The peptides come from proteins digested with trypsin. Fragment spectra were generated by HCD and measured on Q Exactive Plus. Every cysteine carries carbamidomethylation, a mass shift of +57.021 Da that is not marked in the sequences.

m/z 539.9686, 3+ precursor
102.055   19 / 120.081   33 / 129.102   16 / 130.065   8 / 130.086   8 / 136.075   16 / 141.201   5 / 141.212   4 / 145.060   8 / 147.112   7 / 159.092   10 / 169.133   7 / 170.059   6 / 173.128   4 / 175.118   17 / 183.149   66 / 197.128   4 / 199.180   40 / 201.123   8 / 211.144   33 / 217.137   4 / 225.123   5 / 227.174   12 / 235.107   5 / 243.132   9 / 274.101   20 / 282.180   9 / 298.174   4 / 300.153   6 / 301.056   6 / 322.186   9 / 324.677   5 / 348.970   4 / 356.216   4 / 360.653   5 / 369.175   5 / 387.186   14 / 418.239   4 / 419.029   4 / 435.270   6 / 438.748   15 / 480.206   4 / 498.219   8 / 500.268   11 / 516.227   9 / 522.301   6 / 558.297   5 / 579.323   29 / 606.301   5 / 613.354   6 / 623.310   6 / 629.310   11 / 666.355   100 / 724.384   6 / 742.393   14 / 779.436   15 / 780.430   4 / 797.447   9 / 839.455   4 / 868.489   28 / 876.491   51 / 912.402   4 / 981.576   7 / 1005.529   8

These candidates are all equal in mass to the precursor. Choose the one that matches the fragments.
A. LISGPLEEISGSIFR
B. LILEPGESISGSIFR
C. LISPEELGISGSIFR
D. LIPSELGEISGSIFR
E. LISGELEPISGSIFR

E
Matched b and y ions stand at 9 for A, 9 for B, 9 for C, 9 for D and 15 for E.

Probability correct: 99%
Fragment annotation:
* 666.36 = y6
* 183.15 = internal-PI-CO
* 876.49 = y8
* 199.18 = a2
* 120.08 = imm. F
* 211.14 = internal-PI
* 579.32 = y5
* 274.10 = internal-SGE
* 102.06 = imm. E
* 175.12 = y1
* 779.44 = y7
* 438.75 = y8++
* 387.19 = internal-ISGE
* 742.39 = b7
* 227.17 = b2
* 500.27 = b5
* 243.13 = internal-EL
* 322.19 = y2
* 201.12 = internal-IS
* 145.06 = internal-SG
* 1005.53 = y9
* 724.38 = b7-H2O
* 435.27 = y3
* 613.35 = b6
* 522.30 = y4
* 300.15 = internal-GEL
* 324.68 = y6-H2O++
* 225.12 = internal-EL-H2O
* 839.46 = b8
* 173.13 = internal-IS-CO
* 418.24 = y3-NH3
* 298.17 = internal-PIS